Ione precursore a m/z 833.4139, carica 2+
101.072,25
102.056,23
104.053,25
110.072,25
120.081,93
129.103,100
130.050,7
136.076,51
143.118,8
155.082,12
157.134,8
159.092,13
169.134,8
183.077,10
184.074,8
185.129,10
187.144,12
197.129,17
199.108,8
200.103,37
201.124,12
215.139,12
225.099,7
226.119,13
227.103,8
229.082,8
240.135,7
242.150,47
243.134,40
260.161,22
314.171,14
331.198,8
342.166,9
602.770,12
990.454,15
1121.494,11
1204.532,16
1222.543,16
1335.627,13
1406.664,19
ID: [+42.0106]-GELFRSEEMTLAQL
ID confidence: 99%
Modifications: acetylation on the N-terminus | Formula: C72H116N18O25S | Calculated monoisotopic mass: 1664.8080 Da | Precursor error: +3.2 ppm | Bond coverage: 7 of 13 | Protein's organism: Mus musculus | Precursor neutral mass: 1664.813 Da | Order not shown by the fragments: G1-E2, F4-E8, Q13-L14
Peak identities:
imm Q: 101.07
imm E: 102.06
imm M: 104.05
imm F: 120.08
b2+: 229.08
y2-H2O+: 242.15
y2-NH3+: 243.13
y2+: 260.16
a3+: 314.17
y3+: 331.20
b3+: 342.17
b10-H2O++: 602.77
b8+: 990.45
b9+: 1121.49
b10-H2O+: 1204.53
b10+: 1222.54
b11+: 1335.63
b12+: 1406.66

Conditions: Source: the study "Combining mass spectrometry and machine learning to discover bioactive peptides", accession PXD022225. The sample was obtained from Mus musculus. Conditions of this sample: material: brain; strain: C57BL/KS; genotype: Lepr db/+; health: lean control; time: age 15 weeks. Enzyme field: none; sample not digested. Precursors were fragmented using HCD.